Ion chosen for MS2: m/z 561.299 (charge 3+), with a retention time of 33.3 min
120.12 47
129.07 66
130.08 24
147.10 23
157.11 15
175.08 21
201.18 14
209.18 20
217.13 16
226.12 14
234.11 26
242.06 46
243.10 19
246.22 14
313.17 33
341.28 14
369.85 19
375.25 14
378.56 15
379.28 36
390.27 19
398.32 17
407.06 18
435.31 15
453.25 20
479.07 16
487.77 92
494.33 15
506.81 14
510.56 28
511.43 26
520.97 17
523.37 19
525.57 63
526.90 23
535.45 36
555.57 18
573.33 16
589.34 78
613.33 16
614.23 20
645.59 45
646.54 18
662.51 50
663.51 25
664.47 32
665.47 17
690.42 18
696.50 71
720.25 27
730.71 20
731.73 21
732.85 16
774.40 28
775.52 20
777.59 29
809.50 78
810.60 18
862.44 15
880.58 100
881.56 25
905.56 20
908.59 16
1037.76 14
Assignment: NKDVSTEMIEFLKK (confidence 99%)
PTMs: none; Theoretical neutral mass: 1680.8757 Da; Matched intensity: 17%; Source protein: Chaperone protein HtpG (htpG, P57555); Neutral mass: 1680.875 Da; Residues the ladder does not order: N1-V4, S5-T6, F11-K13
Fragment annotation:
- 120.12: imm. F
- 147.10: y1
- 453.25: b8^2
- 535.45: y4
- 555.57: precursor-18^3
- 613.33: y10^2
- 664.47: y5
- 665.47: y5 13C
- 774.40: b7
- 777.59: y6
- 905.56: b8
- 908.59: y7
- 1037.76: y8

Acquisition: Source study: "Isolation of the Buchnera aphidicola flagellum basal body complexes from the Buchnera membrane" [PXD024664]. Species sampled: Buchnera aphidicola str. APS (Acyrthosiphon pisum). Experimental condition: strain: APS (symbiont of Acyrthosiphon pisum); material: Buchnera cells isolated from pea aphids; host: Acyrthosiphon pisum line LSR1, 4th instar. Protease: trypsin. Spectrometer: Orbitrap Fusion. MS2 resolution: low (0.5 m/z tolerance).